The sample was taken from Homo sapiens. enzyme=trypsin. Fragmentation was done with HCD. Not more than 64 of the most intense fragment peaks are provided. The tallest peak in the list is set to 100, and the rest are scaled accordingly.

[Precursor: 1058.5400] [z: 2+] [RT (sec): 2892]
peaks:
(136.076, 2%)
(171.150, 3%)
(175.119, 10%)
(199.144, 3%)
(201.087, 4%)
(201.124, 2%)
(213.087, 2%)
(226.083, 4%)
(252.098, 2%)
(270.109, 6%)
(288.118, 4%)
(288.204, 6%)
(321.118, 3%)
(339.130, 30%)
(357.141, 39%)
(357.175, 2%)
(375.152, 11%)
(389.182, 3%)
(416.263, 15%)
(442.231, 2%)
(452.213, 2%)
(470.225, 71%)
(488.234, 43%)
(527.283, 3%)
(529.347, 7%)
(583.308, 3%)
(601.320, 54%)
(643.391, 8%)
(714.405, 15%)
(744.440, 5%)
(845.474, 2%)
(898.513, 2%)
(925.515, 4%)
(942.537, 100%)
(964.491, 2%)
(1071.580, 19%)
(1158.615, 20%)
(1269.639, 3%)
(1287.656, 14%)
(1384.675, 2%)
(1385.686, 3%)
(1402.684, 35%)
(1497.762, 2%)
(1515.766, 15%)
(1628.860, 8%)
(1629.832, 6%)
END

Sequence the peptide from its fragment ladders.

For the precursor at m/z 1058.5400 in charge state 2+, the neutral mass is 2115.065 Da.

y series, C-terminal end first, starting from the mass of water plus a proton (19.018):
y1 175.119: +156.101 = R
y2 288.204: +113.085 = L/I
y3 416.263: +128.059 = Q
y4 529.347: +113.084 = L/I
y5 643.391: +114.044 = N
y6 744.440: +101.049 = T
y8 942.537: +198.097 = a gap that fits P + T (order open)
y9 1071.580: +129.043 = E
y10 1158.615: +87.035 = S
y11 1287.656: +129.041 = E
y12 1402.684: +115.028 = D
y13 1515.766: +113.082 = L/I
y14 1628.860: +113.094 = L/I
What is left from the last y ion to MH+: 487.21 = a gap (residues unknown)

Beginning at a proton (1.007), read the b ions from the N-terminus:
b2 201.087: +200.080 = a gap that fits A + E (order open)
b3 288.118: +87.031 = S
b4 375.152: +87.034 = S
b5 488.234: +113.082 = L/I
b6 601.320: +113.086 = L/I
b7 714.405: +113.085 = L/I

These singly charged ions give only part of the sequence: [200.080 Da]SSLLLDESE[198.097 Da]TNLQLR. Leu and Ile weigh the same, so both are written L.

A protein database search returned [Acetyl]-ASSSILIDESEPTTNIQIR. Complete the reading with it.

- [Acetyl]-AS: calculated 200.080, observed 200.080
- PT: calculated 198.100, observed 198.097
The peptide's calculated mass is 2115.070 Da.

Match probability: 99%
Peak labels: 175.12 [y1], 288.20 [y2], 416.26 [y3], 529.35 [y4], 643.39 [y5], 744.44 [y6], 942.54 [y8], 1071.58 [y9], 1158.62 [y10], 1287.66 [y11], 1402.68 [y12], 1515.77 [y13], 1628.86 [y14], 201.09 [b2], 288.12 [b3], 375.15 [b4], 488.23 [b5], 601.32 [b6], 714.41 [b7], 925.52 [y8-NH3], 527.28 [y9-H2O++], 1269.64 [y11-H2O], 1384.68 [y12-H2O], 1497.76 [y13-H2O], 270.11 [b3-H2O], 357.14 [b4-H2O], 470.23 [b5-H2O], 583.31 [b6-H2O], 201.12 [internal-SI], 1385.69 [y12-H2O isotope]